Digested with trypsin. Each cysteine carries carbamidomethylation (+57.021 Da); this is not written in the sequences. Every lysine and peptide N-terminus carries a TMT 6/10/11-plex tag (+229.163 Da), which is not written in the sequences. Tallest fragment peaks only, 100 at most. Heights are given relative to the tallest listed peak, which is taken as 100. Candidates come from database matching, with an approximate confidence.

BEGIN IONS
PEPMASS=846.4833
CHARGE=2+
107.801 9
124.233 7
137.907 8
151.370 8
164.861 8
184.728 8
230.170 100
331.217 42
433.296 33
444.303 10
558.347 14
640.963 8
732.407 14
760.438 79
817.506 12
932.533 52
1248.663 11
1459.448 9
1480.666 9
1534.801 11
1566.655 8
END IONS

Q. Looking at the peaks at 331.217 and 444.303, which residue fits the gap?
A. Observed difference: 113.086. Matching residue: leucine or isoleucine (L/I). Residue mass: 113.084.

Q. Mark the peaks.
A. y2 +GK 433.296, y5 +PTE 760.438, y11 1248.663, b1 +T 331.217, b2 +L 444.303, b4 +GG 558.347, b6 +SS 732.407, b8 +LS 932.533, intact tag 230.170

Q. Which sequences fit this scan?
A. TLGGSSLSPTEGK [near certain]